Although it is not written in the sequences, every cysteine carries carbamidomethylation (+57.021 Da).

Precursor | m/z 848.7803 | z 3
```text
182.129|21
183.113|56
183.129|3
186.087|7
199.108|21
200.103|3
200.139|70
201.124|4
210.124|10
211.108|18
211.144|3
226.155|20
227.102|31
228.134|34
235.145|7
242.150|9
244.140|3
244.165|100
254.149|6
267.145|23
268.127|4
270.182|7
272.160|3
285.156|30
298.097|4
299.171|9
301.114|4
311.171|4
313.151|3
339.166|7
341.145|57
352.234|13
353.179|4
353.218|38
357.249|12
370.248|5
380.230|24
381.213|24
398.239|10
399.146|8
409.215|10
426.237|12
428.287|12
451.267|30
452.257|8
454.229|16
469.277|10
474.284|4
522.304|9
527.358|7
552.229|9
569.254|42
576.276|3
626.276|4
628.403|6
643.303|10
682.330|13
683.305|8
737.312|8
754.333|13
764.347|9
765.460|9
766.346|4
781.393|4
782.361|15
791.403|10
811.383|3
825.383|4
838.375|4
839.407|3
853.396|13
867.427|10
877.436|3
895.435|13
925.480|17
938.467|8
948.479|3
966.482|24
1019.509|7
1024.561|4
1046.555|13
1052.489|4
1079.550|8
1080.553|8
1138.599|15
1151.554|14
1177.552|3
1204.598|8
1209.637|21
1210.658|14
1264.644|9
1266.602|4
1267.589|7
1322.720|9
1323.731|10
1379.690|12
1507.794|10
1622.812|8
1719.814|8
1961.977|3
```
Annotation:
- 183.113: int(TV-H2O)
- 186.087: int(GQ)
- 199.108: int(PE-CO)
- 200.139: a2
- 201.124: int(TV)
- 210.124: b2-H2O
- 211.108: b2-NH3
- 211.144: int(LP)
- 226.155: y2-H2O
- 227.102: int(PE)
- 228.134: b2
- 242.150: int(QL)
- 244.165: y2
- 254.149: int(TVA-H2O)
- 267.145: b3-H2O
- 268.127: b3-NH3
- 270.182: int(VGL)
- 272.160: int(TVA)
- 285.156: b3
- 298.097: int(CH)
- 299.171: int(GQL)
- 301.114: int(DGQ)
- 341.145: int(PEN)
- 357.249: y3
- 380.230: b4-H2O
- 381.213: b4-NH3
- 398.239: b4
- 399.146: int(CHT)
- 428.287: y4
- 451.267: b5-H2O
- 454.229: int(PENL)
- 469.277: b5
- 527.358: y5
- 569.254: int(PENLD)
- 626.276: int(PENLDG)
- 628.403: y6
- 765.460: y7
- 791.403: b8-H2O
- 925.480: y8
- 1019.509: b10-H2O
- 1024.561: y9
- 1138.599: y10
- 1204.598: b12-H2O
- 1209.637: y11
- 1322.720: y12
- 1323.731: y12 iso1
- 1507.794: y14
- 1622.812: y15
- 1961.977: y18-NH3
What it could be:
1) QVGLAPENLDGQLANVCHTVALPK	0.99
Elemental formula: C110H182N32O35S; Intensity explained: 66%; Bond coverage: 17 of 23; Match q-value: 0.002; Protein's organism: Leishmania mexicana; Order not fixed by the main ion series: Q1-V2, P6-L9, G11-Q12, P23-K24

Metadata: Sample: Leishmania mexicana MHOM/GT/2001/U1103. Cleaved with trypsin. MS2 spectra: HCD, acquired on Q Exactive.